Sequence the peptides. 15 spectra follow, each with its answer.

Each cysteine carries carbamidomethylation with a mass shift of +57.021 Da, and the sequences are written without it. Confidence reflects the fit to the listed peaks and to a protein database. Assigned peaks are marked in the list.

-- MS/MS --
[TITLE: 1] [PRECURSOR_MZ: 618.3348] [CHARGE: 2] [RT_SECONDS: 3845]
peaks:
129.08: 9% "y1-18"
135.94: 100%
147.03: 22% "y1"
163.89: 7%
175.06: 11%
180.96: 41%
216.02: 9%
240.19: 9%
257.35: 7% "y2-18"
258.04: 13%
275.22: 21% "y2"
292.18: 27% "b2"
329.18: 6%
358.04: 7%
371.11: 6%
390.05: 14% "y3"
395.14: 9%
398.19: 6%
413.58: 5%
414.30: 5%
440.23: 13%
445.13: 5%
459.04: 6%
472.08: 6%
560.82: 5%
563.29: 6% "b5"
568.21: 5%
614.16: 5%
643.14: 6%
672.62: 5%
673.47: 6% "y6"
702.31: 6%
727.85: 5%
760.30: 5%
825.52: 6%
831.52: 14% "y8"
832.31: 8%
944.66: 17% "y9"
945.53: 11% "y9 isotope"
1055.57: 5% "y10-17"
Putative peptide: YQLASGLIDQK
Confidence: very high

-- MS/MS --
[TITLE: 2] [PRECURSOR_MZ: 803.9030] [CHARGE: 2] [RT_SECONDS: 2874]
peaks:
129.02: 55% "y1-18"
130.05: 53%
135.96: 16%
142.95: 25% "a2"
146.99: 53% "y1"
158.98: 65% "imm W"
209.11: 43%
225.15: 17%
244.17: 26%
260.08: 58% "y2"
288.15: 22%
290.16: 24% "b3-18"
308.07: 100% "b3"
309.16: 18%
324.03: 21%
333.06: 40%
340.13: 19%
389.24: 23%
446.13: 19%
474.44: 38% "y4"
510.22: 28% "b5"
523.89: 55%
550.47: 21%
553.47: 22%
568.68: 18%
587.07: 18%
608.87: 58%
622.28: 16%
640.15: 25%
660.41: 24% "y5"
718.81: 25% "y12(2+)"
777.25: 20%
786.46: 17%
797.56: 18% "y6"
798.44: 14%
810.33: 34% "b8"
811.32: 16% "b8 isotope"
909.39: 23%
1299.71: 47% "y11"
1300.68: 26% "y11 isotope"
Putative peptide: VAHSDDGQHWTILK
Confidence: very high

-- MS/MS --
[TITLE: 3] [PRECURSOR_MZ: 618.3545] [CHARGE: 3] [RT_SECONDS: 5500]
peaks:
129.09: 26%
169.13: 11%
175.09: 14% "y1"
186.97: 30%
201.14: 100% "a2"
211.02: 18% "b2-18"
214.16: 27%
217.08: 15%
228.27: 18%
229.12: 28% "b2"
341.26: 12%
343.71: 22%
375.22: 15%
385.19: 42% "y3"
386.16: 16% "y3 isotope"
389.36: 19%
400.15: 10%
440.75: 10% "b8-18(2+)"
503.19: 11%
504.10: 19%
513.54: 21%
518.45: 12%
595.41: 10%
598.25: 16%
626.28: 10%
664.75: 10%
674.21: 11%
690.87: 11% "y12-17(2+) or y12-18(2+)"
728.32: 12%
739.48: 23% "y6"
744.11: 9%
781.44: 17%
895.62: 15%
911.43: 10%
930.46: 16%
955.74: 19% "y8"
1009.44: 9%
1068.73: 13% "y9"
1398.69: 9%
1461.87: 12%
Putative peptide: DILNNSQLTDLIKPIR
Confidence: very high

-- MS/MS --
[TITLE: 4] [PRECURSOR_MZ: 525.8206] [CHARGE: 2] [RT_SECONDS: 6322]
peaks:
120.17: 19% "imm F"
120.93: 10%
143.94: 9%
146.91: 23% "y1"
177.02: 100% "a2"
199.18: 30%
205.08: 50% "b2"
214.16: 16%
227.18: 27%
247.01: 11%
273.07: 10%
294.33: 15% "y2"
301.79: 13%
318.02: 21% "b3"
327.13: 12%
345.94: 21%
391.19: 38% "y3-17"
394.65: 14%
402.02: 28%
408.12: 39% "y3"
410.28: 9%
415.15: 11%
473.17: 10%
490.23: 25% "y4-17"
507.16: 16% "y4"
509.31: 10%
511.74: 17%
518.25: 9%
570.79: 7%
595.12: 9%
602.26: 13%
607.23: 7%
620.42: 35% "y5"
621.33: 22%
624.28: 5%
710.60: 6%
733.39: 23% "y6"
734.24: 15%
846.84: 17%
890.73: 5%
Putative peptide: GFLLLVNFK
Confidence: very high

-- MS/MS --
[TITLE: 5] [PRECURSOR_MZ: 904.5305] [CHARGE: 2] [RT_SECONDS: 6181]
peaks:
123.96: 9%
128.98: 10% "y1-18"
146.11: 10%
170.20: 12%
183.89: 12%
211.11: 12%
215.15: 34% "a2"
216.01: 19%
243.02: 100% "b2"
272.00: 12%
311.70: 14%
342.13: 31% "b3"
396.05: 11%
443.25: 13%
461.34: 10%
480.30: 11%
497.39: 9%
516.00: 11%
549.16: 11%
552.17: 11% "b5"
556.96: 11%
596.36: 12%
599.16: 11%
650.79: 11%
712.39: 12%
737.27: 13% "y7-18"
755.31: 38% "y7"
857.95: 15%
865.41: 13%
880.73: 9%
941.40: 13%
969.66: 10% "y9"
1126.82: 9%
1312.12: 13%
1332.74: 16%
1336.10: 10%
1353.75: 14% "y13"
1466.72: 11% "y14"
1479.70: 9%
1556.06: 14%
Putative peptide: LEVLPSSLLTPLANVNK
Confidence: high

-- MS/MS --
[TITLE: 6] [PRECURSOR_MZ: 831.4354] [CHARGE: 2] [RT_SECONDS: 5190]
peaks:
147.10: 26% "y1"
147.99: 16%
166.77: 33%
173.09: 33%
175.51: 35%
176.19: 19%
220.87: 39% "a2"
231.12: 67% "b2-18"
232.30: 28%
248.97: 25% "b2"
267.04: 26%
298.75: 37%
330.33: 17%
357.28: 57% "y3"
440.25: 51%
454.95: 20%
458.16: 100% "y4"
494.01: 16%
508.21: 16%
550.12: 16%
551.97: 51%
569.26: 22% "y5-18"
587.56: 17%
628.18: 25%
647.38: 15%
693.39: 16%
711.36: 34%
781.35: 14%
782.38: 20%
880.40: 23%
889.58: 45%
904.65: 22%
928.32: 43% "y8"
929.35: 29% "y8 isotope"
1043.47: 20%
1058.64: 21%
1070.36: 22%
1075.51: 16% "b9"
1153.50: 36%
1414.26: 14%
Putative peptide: FTVEQELDLETPLK
Confidence: high

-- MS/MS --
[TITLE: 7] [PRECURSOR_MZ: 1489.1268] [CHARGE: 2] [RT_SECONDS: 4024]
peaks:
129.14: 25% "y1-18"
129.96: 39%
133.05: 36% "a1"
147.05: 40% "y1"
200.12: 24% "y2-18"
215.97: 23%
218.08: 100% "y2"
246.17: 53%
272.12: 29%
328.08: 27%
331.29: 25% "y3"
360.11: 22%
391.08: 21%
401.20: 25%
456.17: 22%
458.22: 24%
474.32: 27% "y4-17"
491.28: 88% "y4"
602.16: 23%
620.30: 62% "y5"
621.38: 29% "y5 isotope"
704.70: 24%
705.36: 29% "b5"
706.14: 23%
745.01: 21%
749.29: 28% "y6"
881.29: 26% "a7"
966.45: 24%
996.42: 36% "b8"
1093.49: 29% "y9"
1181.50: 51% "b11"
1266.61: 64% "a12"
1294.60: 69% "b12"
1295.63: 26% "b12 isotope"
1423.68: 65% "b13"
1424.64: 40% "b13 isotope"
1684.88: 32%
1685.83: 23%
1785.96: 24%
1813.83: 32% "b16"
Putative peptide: CDRWSGFSGGAIECETAENTEECIAK
Confidence: very high

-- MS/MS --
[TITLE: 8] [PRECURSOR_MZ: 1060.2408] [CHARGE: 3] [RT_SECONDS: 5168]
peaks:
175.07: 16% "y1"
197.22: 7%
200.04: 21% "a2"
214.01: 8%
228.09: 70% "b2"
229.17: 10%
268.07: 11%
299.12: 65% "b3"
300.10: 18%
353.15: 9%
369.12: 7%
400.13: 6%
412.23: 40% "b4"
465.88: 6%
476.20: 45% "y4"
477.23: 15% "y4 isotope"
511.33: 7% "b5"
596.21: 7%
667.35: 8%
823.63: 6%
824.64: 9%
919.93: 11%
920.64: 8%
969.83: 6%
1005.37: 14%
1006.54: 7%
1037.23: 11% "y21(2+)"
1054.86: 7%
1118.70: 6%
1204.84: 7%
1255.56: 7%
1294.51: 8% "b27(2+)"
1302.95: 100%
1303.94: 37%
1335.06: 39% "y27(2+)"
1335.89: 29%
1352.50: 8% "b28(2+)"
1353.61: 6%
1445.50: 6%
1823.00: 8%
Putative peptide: NLALVPVATQVAVPSSVGGM(+15.99)VRPVTGADMGIR
Confidence: high

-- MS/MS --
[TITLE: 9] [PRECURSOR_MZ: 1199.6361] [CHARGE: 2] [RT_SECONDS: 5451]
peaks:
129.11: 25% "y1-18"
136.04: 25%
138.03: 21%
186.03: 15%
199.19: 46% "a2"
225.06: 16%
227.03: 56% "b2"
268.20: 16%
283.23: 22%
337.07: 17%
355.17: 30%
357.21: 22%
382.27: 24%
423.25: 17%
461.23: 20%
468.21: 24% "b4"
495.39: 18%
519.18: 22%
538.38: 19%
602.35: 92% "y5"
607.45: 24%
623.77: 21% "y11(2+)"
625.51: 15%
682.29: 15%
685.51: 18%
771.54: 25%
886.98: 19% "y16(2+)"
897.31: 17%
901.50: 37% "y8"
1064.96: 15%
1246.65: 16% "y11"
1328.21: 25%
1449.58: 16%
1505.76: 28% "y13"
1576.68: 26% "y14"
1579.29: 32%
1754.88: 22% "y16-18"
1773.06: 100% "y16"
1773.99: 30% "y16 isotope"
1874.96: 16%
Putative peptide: ILLQGTPVAQMTEDAIDGERLK
Confidence: high

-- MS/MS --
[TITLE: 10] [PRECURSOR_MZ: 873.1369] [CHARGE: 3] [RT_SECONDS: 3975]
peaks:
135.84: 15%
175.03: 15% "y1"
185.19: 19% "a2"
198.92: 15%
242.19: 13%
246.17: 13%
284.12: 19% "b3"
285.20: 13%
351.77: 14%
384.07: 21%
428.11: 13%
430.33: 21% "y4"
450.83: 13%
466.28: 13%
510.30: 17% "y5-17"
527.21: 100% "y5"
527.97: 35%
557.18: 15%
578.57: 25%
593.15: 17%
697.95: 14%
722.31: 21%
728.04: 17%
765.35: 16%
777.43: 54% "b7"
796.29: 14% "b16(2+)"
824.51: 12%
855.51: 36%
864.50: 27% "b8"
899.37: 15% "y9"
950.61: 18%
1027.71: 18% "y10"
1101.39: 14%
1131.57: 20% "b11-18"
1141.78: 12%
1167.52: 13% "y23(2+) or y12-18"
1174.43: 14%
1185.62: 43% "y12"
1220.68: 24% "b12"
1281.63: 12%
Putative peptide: VIALHDQSPSTALVGTQTTGIPGPTR
Confidence: high

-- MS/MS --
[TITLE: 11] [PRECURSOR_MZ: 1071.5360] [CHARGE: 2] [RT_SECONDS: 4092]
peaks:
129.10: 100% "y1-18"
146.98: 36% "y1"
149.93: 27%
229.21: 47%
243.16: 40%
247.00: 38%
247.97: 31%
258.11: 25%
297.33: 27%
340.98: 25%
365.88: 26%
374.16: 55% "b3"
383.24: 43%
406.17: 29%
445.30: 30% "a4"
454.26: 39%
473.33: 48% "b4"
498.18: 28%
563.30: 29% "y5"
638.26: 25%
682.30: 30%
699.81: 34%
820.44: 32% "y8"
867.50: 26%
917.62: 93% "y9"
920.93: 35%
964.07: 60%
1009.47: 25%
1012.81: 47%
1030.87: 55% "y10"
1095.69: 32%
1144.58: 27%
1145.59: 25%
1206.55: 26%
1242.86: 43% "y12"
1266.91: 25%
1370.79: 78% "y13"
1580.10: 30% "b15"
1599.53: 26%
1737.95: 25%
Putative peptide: MLEVLGEKPDLPEGASDDVK
Confidence: very high

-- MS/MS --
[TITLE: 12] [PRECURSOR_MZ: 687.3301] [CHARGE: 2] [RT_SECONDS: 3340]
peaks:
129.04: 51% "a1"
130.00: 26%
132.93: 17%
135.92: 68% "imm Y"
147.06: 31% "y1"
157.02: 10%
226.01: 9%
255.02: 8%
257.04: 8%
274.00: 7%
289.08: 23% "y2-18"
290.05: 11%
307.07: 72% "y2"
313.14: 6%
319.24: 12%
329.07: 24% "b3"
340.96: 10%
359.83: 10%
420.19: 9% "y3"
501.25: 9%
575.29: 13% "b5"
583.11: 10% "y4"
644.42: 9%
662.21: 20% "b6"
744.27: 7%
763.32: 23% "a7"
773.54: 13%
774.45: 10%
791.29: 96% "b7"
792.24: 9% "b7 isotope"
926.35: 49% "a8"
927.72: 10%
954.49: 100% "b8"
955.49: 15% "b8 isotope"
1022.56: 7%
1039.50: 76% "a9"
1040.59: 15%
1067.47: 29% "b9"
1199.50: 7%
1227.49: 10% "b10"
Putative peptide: RGDVFSEYICK
Confidence: very high

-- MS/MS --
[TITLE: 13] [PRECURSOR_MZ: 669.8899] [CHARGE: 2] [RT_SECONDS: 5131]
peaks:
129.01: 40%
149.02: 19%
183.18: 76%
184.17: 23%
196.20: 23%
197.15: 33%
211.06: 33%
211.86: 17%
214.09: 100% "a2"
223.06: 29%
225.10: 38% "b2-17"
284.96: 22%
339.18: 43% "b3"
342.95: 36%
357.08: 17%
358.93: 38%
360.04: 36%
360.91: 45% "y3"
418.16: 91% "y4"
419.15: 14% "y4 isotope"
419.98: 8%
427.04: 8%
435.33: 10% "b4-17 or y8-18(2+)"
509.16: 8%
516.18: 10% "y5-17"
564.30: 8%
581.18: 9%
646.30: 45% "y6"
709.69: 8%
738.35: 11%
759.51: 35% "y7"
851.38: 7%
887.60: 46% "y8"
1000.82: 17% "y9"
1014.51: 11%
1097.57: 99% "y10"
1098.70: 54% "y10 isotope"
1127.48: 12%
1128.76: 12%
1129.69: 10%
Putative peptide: QIPIQLLDGVSR
Confidence: very high

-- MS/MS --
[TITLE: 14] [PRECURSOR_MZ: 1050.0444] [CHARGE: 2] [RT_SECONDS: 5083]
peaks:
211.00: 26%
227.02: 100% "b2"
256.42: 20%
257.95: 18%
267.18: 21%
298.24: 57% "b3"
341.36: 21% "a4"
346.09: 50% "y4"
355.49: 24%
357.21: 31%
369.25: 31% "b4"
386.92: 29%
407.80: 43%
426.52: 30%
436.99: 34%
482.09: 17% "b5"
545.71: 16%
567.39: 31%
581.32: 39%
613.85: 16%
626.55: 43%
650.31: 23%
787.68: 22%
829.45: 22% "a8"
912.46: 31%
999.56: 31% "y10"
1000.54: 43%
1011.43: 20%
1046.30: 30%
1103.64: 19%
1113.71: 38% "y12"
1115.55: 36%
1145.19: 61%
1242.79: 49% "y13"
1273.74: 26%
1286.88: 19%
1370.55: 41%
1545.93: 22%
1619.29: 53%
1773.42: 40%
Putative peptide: LLAALMEDEGGNGQQLLGAAK
Confidence: high

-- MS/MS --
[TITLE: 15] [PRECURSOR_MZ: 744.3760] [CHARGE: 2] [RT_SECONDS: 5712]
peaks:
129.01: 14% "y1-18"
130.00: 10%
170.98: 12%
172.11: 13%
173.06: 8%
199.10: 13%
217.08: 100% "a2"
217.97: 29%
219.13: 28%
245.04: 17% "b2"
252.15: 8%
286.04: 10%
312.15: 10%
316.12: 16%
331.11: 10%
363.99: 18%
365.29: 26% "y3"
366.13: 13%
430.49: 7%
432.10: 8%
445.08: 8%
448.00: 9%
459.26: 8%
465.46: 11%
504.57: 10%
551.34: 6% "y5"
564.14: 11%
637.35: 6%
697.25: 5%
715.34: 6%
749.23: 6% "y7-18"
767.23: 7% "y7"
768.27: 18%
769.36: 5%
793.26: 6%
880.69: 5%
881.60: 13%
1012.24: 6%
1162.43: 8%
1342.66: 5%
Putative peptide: MLSEFLSESVFAK
Confidence: very high

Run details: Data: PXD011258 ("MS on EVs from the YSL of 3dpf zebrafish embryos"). Origin (species): Danio rerio. Digestion: trypsin. Acquisition: HCD on LTQ Orbitrap. Fragment m/z values are accurate only to about 0.5.